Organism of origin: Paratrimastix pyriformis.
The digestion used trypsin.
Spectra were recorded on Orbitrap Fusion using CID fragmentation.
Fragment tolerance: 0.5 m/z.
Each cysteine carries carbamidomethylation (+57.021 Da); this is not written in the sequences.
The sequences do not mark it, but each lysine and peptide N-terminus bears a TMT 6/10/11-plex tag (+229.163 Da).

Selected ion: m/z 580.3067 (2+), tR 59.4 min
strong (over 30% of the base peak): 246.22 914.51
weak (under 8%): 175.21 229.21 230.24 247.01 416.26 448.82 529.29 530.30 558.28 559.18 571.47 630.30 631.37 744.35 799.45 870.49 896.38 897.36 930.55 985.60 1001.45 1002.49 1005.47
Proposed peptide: WNTPADAR (confident)
Mass error: +0.3 ppm
Matched intensity: 86%
From protein: dolichyl-diphosphooligosaccharide--protein glycotransferase (PAPYR_2101, A0ABQ8UQT7)
Stretches of unproven order: P4-A5
Peak annotations:
914.51	b(6)
246.22	y(2)
631.37	b(3)
571.47	parent-H2O(2+)
744.35	y(7)
416.26	b(1)
229.21	y(2)-NH3
985.60	b(7)
530.30	b(2)
799.45	b(5)
175.21	y(1)